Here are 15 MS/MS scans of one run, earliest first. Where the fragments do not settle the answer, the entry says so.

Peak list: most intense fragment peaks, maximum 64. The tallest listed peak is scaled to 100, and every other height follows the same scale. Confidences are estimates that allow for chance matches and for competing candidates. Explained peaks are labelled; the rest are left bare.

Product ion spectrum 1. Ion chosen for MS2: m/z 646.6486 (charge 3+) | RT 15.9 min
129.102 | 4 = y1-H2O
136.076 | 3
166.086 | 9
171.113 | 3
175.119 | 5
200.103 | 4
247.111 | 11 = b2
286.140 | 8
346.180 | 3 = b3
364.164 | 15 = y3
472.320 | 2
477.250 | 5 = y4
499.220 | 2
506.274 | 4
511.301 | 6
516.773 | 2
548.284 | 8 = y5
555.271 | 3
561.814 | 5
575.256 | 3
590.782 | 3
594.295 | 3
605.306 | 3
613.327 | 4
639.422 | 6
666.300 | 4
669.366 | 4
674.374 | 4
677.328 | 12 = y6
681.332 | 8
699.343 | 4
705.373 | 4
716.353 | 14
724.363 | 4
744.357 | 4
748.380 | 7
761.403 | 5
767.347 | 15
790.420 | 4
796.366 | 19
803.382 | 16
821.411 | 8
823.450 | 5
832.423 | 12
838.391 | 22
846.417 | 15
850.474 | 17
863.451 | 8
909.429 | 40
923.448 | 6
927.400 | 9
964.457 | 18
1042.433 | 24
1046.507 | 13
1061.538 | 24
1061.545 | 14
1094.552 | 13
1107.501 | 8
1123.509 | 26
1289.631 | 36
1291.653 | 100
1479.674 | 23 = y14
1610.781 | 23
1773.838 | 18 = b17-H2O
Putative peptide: VM(ox)VITGDNKDTAEAIC(cam)GK - confident, 99%
PTMs: oxidation on M2 and carbamidomethylation on C16; Elemental formula: C79H136N22O30S2; Share of listed intensity explained: 14%; Order not fixed by the main ion series: V1-M2, T5-A12, C16-K18

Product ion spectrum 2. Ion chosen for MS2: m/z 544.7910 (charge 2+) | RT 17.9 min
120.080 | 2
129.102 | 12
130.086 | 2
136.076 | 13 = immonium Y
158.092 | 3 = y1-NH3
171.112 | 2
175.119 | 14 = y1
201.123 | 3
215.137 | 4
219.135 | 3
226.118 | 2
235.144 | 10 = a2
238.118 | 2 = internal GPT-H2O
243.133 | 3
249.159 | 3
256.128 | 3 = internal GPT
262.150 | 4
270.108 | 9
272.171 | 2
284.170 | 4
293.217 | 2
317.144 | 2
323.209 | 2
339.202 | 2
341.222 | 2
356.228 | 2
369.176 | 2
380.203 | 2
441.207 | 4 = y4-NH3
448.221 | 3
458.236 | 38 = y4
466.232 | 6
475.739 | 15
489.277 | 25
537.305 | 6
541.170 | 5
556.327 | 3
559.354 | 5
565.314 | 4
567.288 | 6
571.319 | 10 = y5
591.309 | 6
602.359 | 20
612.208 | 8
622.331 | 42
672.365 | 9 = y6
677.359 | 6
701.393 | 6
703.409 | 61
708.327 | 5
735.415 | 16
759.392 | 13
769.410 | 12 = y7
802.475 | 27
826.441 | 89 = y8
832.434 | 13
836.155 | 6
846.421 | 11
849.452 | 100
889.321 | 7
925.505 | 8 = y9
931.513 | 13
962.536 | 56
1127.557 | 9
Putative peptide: YVGPTIPADR - confident, 99%
PTMs: none; Elemental formula: C49H77N13O15; Share of listed intensity explained: 27%; Order not fixed by the main ion series: P7-D9
Probable co-eluting peptide: ASEVTLGGSIR, charge 2, m/z 545.30; its peaks: y5 489.28, y6 602.36, y7 703.41, y8 802.48

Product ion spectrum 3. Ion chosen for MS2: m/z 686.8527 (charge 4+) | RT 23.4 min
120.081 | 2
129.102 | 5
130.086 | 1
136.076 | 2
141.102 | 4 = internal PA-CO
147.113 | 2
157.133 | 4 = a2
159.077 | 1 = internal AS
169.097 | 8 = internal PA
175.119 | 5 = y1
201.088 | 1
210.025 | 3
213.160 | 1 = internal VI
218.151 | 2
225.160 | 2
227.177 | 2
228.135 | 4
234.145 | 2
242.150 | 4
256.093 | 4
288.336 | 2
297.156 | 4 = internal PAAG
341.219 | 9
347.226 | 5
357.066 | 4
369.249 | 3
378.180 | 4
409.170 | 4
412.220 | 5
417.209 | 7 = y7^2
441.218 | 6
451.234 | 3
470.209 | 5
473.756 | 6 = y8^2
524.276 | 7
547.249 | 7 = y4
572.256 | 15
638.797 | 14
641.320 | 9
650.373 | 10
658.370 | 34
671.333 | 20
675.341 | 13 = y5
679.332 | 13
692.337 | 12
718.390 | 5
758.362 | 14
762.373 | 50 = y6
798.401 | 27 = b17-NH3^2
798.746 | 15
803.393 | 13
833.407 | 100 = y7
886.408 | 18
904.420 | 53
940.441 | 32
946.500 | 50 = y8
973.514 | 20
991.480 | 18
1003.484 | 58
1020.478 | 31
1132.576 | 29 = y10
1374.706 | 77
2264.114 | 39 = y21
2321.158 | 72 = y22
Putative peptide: ALPAAGPDGVRPPSPNDSVIASKENER - fairly confident, 90%
PTMs: none; Elemental formula: C116H190N36O41; Share of listed intensity explained: 43%; Order not fixed by the main ion series: A1-A5, P7-D17, S18-V19, E24-E26

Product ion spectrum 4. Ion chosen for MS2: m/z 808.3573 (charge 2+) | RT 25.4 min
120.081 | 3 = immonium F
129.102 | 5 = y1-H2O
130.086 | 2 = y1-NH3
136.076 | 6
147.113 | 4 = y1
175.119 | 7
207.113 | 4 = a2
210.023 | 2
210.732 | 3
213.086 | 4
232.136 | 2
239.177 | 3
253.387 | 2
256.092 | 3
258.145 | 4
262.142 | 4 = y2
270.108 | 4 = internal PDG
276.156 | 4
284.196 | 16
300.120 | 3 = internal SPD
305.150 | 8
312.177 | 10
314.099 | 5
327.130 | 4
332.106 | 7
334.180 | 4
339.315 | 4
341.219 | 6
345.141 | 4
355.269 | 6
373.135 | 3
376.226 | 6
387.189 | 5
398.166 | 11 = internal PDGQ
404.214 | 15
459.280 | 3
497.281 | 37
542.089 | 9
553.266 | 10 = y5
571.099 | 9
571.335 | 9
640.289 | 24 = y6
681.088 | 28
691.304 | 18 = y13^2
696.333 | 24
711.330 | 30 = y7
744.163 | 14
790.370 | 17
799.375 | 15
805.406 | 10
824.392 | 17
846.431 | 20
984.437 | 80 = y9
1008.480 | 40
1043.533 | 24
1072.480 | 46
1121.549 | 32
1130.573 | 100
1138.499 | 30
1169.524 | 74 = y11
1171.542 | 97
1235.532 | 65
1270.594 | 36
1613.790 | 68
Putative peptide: FSPDGQC(cam)IASGSFDK - confident, 99%
PTMs: carbamidomethylation on C7; Elemental formula: C69H102N18O25S; Share of listed intensity explained: 24%; Order not fixed by the main ion series: F1-S2, P3-D4, G5-Q6, C7-I8, G11-F13

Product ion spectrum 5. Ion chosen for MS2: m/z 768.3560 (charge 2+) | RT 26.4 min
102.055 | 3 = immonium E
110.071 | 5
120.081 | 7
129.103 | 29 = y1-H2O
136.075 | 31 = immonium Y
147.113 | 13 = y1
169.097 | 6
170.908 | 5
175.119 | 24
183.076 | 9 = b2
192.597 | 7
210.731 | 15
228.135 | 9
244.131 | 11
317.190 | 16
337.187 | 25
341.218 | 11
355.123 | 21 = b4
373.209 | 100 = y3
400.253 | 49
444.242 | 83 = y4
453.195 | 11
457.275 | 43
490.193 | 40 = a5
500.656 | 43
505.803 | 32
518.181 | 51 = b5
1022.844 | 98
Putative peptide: (pyro)-QADGYQM(ox)SLVAPEK - fairly confident, 90%
PTMs: cyclisation to pyroglutamate on the N-terminus and oxidation on M7; Elemental formula: C66H102N16O24S; Share of listed intensity explained: 48%; Order not fixed by the main ion series: Q1-A2, D3-G4, Q6-V10, P12-E13

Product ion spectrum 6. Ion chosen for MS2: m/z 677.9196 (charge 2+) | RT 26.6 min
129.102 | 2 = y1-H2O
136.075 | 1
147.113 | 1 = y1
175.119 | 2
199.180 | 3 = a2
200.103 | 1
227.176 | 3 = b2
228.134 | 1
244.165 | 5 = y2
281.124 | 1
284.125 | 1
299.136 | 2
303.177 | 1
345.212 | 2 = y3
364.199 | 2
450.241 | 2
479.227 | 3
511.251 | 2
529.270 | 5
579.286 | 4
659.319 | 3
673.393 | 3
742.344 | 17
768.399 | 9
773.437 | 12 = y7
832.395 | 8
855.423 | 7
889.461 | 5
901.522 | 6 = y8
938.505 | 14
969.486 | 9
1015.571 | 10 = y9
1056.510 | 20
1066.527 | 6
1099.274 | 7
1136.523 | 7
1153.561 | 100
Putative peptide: LLINKTDLVTPK - fairly confident, 90%
PTMs: none; Elemental formula: C62H111N15O18; Share of listed intensity explained: 15%; Order not fixed by the main ion series: T6-V9
Probable co-eluting peptide: AQPSNIYEFGAR, charge 2, m/z 676.83; its peaks: y1 175.12, b2 200.10, y3 303.18, y4 450.24, y5 579.29, y6 742.34, y9 1056.51, y10 1153.56

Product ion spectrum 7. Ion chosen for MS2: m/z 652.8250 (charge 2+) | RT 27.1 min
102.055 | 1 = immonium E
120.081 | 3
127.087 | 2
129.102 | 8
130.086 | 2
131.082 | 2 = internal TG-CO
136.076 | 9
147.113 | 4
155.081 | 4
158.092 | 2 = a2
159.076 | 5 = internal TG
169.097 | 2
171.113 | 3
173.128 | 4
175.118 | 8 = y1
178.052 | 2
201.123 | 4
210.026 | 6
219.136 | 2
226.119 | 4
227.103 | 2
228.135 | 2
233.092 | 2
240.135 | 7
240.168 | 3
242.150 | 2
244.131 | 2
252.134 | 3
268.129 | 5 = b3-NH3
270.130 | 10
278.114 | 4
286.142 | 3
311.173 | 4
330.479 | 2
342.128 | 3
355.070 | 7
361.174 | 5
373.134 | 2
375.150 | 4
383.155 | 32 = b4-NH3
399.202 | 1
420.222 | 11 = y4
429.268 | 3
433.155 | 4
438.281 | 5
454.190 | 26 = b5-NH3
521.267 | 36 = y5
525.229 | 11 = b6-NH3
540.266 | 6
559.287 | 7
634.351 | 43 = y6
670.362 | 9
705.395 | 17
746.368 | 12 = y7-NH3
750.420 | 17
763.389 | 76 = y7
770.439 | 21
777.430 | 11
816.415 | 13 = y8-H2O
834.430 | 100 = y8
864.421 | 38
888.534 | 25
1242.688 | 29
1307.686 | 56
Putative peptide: QGVDAAELTSTGR - confident, 99%
PTMs: none; Elemental formula: C52H89N17O22; Share of listed intensity explained: 50%; Order not fixed by the main ion series: Q1-A5, S10-G12

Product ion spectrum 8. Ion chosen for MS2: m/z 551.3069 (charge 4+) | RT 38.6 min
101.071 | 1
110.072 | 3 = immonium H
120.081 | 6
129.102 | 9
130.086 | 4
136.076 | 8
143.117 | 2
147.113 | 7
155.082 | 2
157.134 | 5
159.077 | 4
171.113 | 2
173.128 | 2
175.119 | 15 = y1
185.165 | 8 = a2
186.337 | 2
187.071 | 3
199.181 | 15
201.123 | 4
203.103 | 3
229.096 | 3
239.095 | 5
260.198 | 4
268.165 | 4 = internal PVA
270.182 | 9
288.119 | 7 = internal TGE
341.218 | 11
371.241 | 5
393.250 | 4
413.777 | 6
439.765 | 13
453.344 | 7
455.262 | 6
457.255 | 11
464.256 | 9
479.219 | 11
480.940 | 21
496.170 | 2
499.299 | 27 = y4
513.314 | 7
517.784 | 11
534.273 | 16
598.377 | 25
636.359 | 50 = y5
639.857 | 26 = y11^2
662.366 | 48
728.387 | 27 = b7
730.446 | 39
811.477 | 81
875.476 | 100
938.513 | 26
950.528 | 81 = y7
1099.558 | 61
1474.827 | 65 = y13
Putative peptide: VLTGEVEPVAGTVWKHPNLR - fairly confident, 90%
PTMs: none; Elemental formula: C100H160N28O28; Share of listed intensity explained: 34%; Order not fixed by the main ion series: V1-E7, P8-V9, A10-V13, W14-K15, P17-L19

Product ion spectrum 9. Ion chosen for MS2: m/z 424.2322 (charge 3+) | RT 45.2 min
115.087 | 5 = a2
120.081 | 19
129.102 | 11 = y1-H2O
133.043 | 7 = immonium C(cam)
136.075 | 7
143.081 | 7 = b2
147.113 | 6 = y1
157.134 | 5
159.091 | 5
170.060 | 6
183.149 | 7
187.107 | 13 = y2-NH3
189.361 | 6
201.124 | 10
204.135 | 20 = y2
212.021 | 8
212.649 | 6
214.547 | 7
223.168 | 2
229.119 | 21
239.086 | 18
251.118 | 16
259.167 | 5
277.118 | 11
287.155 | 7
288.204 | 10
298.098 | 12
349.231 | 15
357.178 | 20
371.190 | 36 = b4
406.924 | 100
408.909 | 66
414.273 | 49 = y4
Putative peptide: AAIDVIC(cam)NPLGK - fairly confident, 90%
PTMs: carbamidomethylation on C7; Elemental formula: C55H95N15O17S; Share of listed intensity explained: 29%; Order not fixed by the main ion series: I3-D4, V5-N8, P9-L10

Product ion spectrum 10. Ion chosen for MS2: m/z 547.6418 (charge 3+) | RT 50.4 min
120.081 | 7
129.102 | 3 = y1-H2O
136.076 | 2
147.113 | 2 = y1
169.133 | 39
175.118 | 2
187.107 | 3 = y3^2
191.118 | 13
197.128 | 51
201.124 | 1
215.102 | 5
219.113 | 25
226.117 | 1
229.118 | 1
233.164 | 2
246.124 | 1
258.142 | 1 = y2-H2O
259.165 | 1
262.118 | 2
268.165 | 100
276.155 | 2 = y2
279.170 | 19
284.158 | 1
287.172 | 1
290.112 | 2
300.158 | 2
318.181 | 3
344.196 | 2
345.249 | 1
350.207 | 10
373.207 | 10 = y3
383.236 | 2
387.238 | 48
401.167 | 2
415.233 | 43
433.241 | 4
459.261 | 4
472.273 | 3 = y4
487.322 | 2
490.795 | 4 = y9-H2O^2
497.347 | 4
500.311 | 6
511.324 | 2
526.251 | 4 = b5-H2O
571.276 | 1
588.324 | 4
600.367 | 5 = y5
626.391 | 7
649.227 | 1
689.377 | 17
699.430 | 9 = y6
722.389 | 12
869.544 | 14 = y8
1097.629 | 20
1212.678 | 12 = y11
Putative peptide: ESIVDVEGIVKVPEK - fairly confident, 90%
PTMs: none; Elemental formula: C73H125N17O25; Share of listed intensity explained: 13%; Order not fixed by the main ion series: E1-V4, D5-E7, G8-I9

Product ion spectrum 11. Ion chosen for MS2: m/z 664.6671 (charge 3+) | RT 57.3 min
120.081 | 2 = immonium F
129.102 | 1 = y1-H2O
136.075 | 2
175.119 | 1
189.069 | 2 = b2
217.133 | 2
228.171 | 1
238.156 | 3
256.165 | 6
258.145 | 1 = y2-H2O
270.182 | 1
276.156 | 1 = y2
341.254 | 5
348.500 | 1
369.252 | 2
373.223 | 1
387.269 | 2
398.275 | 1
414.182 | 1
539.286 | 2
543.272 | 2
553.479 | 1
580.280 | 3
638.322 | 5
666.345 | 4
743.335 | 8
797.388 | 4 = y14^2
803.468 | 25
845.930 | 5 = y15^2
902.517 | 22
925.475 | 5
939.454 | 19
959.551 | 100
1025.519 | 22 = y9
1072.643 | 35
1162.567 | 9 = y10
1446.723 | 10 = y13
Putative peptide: GMIPFGVQHGTFLTTEEK - fairly confident, 90%
PTMs: none; Elemental formula: C90H138N22O27S; Share of listed intensity explained: 18%; Order not fixed by the main ion series: G1-M2, G6-Q8, G10-E16, E17-K18

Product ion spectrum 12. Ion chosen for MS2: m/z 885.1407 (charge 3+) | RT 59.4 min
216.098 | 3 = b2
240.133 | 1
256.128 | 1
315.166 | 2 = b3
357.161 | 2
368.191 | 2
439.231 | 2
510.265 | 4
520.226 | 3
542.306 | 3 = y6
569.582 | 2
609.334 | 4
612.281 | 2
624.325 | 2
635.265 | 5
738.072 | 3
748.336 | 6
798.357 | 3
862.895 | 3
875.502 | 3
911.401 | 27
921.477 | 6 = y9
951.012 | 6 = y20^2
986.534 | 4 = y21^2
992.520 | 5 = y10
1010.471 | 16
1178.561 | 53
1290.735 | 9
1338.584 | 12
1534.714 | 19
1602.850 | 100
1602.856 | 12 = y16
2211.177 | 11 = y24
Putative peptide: TNVQPAAAGAAVPSELLAAHELPGAAAR - fairly confident, 90%
PTMs: none; Elemental formula: C115H189N35O37; Share of listed intensity explained: 16%; Order not fixed by the main ion series: T1-N2, P5-A7, G9-V12, P13-A18, H20-L22, P23-R28

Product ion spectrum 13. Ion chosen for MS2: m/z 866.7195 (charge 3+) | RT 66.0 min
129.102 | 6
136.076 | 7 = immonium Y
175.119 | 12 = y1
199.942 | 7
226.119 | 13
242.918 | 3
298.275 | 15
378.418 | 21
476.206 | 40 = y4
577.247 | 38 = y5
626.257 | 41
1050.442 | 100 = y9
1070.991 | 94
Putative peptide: YNSC(cam)PSELEQLNLDC(cam)VVTGEDR - tentative, 60%

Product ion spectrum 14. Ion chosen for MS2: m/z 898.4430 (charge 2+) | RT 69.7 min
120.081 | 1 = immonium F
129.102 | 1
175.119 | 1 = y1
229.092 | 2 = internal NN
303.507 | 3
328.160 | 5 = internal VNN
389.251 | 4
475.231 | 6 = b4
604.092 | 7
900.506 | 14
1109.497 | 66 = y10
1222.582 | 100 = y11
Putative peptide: FVNNVIGGENFIDMAR - fairly confident, 90%
PTMs: none; Elemental formula: C79H122N22O24S; Share of listed intensity explained: 86%; Order not fixed by the main ion series: F1-N4, G7-A15

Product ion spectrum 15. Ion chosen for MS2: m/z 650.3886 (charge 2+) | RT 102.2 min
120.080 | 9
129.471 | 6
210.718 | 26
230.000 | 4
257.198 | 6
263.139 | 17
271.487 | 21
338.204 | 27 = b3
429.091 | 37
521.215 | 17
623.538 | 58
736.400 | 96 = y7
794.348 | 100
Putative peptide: (pyro)-QLLLLYAQGVAK - tentative, 60%

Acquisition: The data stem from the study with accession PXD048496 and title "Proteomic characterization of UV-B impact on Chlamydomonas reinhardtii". The analysed material came from Chlamydomonas reinhardtii. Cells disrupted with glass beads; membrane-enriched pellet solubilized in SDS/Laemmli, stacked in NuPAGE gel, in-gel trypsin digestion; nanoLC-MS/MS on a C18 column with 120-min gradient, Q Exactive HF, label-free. Experimental condition: material: cells, membrane-enriched pellet; treatment: UV-B; time: 16 h; medium: High Salt Medium. For digestion, trypsin was used. Source instrument: Q Exactive HF.